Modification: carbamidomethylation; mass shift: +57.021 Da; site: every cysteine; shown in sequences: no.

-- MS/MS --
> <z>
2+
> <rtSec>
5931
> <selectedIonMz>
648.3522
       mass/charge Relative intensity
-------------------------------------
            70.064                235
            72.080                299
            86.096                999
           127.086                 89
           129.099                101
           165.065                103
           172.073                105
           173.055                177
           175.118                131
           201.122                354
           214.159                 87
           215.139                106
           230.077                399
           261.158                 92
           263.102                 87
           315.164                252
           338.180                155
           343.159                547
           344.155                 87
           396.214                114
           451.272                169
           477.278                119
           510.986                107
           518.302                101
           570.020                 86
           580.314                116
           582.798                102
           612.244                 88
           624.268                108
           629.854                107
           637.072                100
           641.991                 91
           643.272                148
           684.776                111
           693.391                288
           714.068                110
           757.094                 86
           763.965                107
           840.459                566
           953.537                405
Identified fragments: y1 +R (175.118) | y2 +Y (338.180) | y3 +L (451.272) | y4 +E (580.314) | y5 +L (693.391) | y6 +F (840.459) | y7 +I (953.537) | y7++ (477.278) | b2 +DG (173.055) | b3 +G (230.077) | b4 +I (343.159) | a4 (315.164) | int. IF (261.158) | imm(L/I) (86.096)
Leading candidate: DGGIIFLELYR, 0.99
PTMs: none | Monoisotopic mass: 1294.6921 Da | Mass error: -1.8 ppm | Share of listed intensity explained: 58% | Bonds covered: 9 of 10 | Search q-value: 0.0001 | From protein: Glycosyl transferase (gtl, I3R4X6) | Protein positions: 210-220 | Neutral mass: 1294.690 Da

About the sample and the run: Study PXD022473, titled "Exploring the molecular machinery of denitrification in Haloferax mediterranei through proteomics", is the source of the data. The sample is from Haloferax mediterranei ATCC 33500. Sample conditions: strain: R-4 (ATCC 33500); material: membrane fraction (detergent micelles); genotype: wild type; treatment: anaerobic with 50 mM nitrate (denitrifying); time: 6 days anaerobic incubation; medium: 20% salt water with 0.5% yeast extract; extract: Triton X-100 solubilised membrane proteins; method: reversed-phase peptide LC, positive ESI QTOF, Auto MS/MS. Digestion was done with trypsin. The peptide ions were fragmented by CID.